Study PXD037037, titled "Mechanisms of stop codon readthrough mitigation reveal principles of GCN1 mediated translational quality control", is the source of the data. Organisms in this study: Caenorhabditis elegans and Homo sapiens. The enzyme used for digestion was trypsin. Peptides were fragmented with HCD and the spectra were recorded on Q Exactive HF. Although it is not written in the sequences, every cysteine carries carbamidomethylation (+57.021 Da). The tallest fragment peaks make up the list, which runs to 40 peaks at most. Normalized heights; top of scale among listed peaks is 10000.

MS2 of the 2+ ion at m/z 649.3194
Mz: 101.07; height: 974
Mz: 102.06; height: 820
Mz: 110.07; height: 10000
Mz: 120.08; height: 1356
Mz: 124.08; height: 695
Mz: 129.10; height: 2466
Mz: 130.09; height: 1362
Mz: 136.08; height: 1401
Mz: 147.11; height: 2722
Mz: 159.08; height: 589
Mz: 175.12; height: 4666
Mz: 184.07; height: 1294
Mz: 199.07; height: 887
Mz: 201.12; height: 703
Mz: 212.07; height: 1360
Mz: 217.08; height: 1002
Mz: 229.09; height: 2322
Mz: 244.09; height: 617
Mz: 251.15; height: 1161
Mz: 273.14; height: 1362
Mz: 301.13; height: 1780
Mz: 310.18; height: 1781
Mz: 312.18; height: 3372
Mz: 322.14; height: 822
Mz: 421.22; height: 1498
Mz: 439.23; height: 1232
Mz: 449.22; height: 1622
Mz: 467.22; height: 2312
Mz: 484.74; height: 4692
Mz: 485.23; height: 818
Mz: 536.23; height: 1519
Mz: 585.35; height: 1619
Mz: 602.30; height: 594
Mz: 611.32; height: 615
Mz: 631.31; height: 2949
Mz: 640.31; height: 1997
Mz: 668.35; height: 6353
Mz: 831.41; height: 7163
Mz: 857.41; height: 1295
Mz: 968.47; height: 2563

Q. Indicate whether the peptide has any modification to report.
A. No.

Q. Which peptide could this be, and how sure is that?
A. ESIHYGGIEHR - very high

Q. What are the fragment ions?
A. y1 (175.12) | y2 (312.18) | y5 (611.32) | y6 (668.35) | y7 (831.41) | y8 (968.47) | y8²⁺ (484.74) | b2 (217.08) | b4 (467.22) | b8 (857.41) | b2-H2O (199.07) | b4-H2O (449.22) | a1 (102.06) | precursor-H2O²⁺ (640.31) | internal SI (201.12) | internal IH (251.15) | internal HY-CO (273.14) | internal HY (301.13) | imm(H) (110.07) | imm(Y) (136.08)

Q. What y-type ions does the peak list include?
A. y1, y2, y5, y6, y7 and y8.

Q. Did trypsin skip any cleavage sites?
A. No, none.